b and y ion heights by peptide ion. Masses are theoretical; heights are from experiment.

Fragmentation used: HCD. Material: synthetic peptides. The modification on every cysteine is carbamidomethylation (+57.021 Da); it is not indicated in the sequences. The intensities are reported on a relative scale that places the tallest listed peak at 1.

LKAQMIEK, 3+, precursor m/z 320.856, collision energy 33
147.113:1.000 [y1+]
242.186:0.260 [b2+]
276.155:0.597 [y2+]
313.223:0.104 [b3+]
389.239:0.351 [y3+]
441.282:0.065 [b4+]
520.280:0.143 [y4+]
572.323:0.052 [b5+]
648.339:0.039 [y5+]
719.376:0.156 [y6+]

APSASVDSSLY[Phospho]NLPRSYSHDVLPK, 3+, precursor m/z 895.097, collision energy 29
147.113:0.100 [y1+]
169.097:0.240 [b2+]
244.166:1.000 [y2+]
256.129:0.280 [b3+]
327.166:0.240 [b4+]
357.250:0.160 [y3+]
414.198:0.100 [b5+]
456.318:0.150 [y4+]
513.267:0.080 [b6+]
571.345:0.040 [y5+]
601.320:0.050 [y10++]
628.294:0.120 [b7+]
649.846:0.110 [y11++]
863.396:0.050 [b16++]
884.925:0.090 [y14++]
984.983:0.170 [y16++]
1028.499:0.340 [y17++]
1086.012:0.510 [y18++]
1114.486:0.140 [b20++]
1135.546:0.310 [y19++]
1164.021:0.100 [b21++]
1179.062:0.360 [y20++]
1214.581:0.130 [y21++]
1220.563:0.120 [b22++]
1258.097:0.320 [y22++]
1298.685:0.060 [y11+]

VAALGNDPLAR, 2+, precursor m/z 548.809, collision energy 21
171.113:0.260 [b2+]
175.119:0.040 [y1+]
242.150:0.480 [b3+]
246.156:0.030 [y2+]
355.234:0.240 [b4+]
412.255:0.060 [b5+]
428.238:0.130 [y8++]
456.293:0.190 [y4+]
463.756:0.520 [y9++]
499.275:0.140 [y10++]
526.298:0.050 [b6+]
571.320:0.090 [y5+]
641.325:0.060 [b7+]
685.363:0.170 [y6+]
742.384:1.000 [y7+]
851.462:0.010 [b9+]
855.468:0.270 [y8+]
922.499:0.020 [b10+]
926.505:0.270 [y9+]
997.543:0.040 [y10+]

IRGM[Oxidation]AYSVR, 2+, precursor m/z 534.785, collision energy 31
175.119:1.000 [y1+]
270.192:0.250 [b2+]
595.320:0.250 [y5+]
795.382:0.250 [b7+]
799.377:0.375 [y7+]
894.450:0.125 [b8+]

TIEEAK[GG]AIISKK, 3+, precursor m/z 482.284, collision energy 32
147.113:0.310 [y1+]
215.139:0.460 [b2+]
275.208:0.130 [y2+]
344.182:0.040 [b3+]
362.240:0.560 [y3+]
451.295:0.140 [y7++]
475.324:0.530 [y4+]
486.814:0.300 [y8++]
544.261:0.070 [b5+]
551.335:0.190 [y9++]
588.408:0.290 [y5+]
615.856:1.000 [y10++]
659.445:0.520 [y6+]
672.398:0.170 [y11++]
857.436:0.020 [b7+]
901.583:0.130 [y7+]
972.620:0.220 [y8+]
1101.663:0.060 [y9+]

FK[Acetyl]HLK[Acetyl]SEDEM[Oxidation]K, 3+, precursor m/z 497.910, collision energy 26
147.113:0.120 [y1+]
294.148:0.240 [y2+]
318.181:0.110 [b2+]
369.719:0.710 [b5++]
377.650:0.060 [y6++]
413.235:0.200 [b6++]
423.191:0.140 [y3+]
455.240:0.650 [b3+]
462.703:0.170 [y7++]
477.756:0.100 [b7++]
519.245:0.190 [y8++]
535.269:0.340 [b8++]
538.218:0.310 [y4+]
568.324:0.320 [b4+]
587.774:0.300 [y9++]
599.791:0.200 [b9++]
667.260:0.220 [y5+]
672.827:0.530 [y10++]
738.430:0.220 [b5+]
754.292:1.000 [y6+]
825.462:0.080 [b6+]
924.398:0.080 [y7+]

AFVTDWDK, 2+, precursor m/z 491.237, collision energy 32
147.113:0.130 [y1+]
219.113:0.580 [b2+]
262.140:0.220 [y2+]
318.181:0.020 [b3+]
382.185:0.010 [y6++]
448.219:0.320 [y3+]
563.246:0.190 [y4+]
664.294:0.770 [y5+]
763.362:1.000 [y6+]
910.430:0.070 [y7+]

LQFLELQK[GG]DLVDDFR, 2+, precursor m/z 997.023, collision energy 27
175.119:0.220 [y1+]
242.150:0.890 [b2+]
322.187:0.570 [y2+]
389.218:0.880 [b3+]
437.214:0.420 [y3+]
502.302:0.200 [b4+]
552.241:0.860 [y4+]
631.345:0.480 [b5+]
651.310:0.520 [y5+]
744.429:0.370 [b6+]
764.394:0.380 [y6+]
802.918:0.320 [y12++]
872.488:0.240 [b7+]
876.452:0.820 [y13++]
879.421:0.920 [y7+]
940.481:0.600 [y14++]
1114.625:0.260 [b8+]
1121.559:0.830 [y8+]
1249.617:1.000 [y9+]
1362.701:0.950 [y10+]
1441.805:0.210 [b11+]
1491.744:0.880 [y11+]
1604.828:0.360 [y12+]
1751.896:0.310 [y13+]

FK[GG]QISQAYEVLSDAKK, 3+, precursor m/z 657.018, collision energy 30
147.113:0.120 [y1+]
275.208:0.110 [y2+]
331.198:0.050 [y6++]
346.245:0.180 [y3+]
359.698:0.100 [b5++]
380.732:0.050 [y7++]
390.214:0.150 [b2+]
423.727:0.140 [b6++]
445.253:0.190 [y8++]
459.246:0.330 [b7++]
461.272:0.140 [y4+]
518.272:0.250 [b3+]
526.785:0.330 [y9++]
540.777:0.100 [b8++]
548.304:0.660 [y5+]
562.303:0.080 [y10++]
605.299:0.180 [b9++]
626.333:0.060 [y11++]
631.356:0.220 [b4+]
654.833:0.040 [b10++]
661.388:1.000 [y6+]
669.849:0.110 [y12++]
718.388:0.190 [b5+]
726.391:0.110 [y13++]
760.456:0.900 [y7+]
790.420:0.240 [y14++]
812.404:0.040 [b13++]
846.447:0.220 [b6+]
889.499:0.940 [y8+]
911.489:0.070 [y15++]
911.970:0.040 [b15++]
917.484:0.720 [b7+]
1052.562:0.570 [y9+]
1080.547:0.100 [b8+]
1123.599:0.260 [y10+]
1209.590:0.170 [b9+]
1251.658:0.040 [y11+]
1308.658:0.050 [b10+]
1338.690:0.050 [y12+]

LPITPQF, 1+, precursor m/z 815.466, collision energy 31
211.144:0.180 [b2+]
294.145:0.110 [y2+]
324.228:0.100 [b3+]
391.198:1.000 [y3+]
425.276:0.300 [b4+]
492.245:0.240 [y4+]
650.387:0.060 [b6+]
702.382:0.090 [y6+]

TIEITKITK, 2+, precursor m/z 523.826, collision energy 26
147.113:0.050 [y1+]
215.139:0.420 [b2+]
248.160:0.050 [y2+]
344.182:0.150 [b3+]
361.245:0.030 [y3+]
416.761:0.170 [y7++]
457.266:0.020 [b4+]
473.303:0.100 [y8++]
489.340:0.030 [y4+]
590.387:0.160 [y5+]
686.408:0.030 [b6+]
703.471:0.210 [y6+]
799.492:0.030 [b7+]
832.514:1.000 [y7+]
900.540:0.020 [b8+]

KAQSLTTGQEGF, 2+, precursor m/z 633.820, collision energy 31
166.086:1.000 [y1+]
200.139:0.080 [b2+]
223.108:0.880 [y2+]
328.198:0.200 [b3+]
352.150:0.180 [y3+]
394.219:0.040 [b8++]
415.230:0.110 [b4+]
458.248:0.050 [b9++]
522.770:0.170 [b10++]
528.314:0.380 [b5+]
537.230:0.050 [y5+]
629.362:0.300 [b6+]
638.278:0.090 [y6+]
730.409:0.360 [b7+]
739.326:0.090 [y7+]
787.431:0.160 [b8+]
915.489:0.630 [b9+]
1044.532:0.370 [b10+]
1101.553:0.150 [b11+]